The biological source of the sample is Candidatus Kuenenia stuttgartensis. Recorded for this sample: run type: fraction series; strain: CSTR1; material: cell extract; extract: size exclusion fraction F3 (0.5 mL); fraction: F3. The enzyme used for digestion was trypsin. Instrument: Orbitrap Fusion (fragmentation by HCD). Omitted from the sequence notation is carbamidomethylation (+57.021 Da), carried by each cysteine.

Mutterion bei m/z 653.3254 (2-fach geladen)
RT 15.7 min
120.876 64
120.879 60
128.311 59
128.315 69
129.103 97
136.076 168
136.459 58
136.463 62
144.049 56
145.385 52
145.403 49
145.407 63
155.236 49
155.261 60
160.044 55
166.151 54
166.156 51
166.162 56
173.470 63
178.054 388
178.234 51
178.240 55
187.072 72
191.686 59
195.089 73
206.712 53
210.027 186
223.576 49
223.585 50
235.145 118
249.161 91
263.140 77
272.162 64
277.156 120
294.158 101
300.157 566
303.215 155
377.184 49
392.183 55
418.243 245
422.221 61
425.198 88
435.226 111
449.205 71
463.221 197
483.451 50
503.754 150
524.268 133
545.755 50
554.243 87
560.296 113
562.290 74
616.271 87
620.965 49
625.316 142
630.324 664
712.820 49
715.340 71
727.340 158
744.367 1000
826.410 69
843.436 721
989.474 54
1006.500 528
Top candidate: ADIYVNPDDRK (prob. 0.99)
Modified residues: none
Mass error: +0.1 ppm
Intensity explained: 66%
Cleavages seen: 7 of 10
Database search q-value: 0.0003
Protein: histidine kinase (KsCSTR_14580, Q1Q1C9)
Residues: 182-192
Peptide ends: one end was not made by the enzyme
Order not shown by the fragments: A1-D2, P7-D8, R10-K11
Ion assignments: y1-H2O at 129.103, Imm-Y at 136.076, b2 at 187.072, int. YV-CO at 235.145, int. IY-CO at 249.161, int. YV at 263.140, a3 at 272.162, int. IY at 277.156, b3 at 300.157, y2 at 303.215, int. YVN at 377.184, int. DIY at 392.183, y3 at 418.243, y7^2 at 422.221, a4 at 435.226, b4 at 463.221, y8^2 at 503.754, y9^2 at 560.296, b5 at 562.290, y5 at 630.324, y6-NH3 at 727.340, y6 at 744.367, y7-NH3 at 826.410, y7 at 843.436, y8-NH3 at 989.474, y8 at 1006.500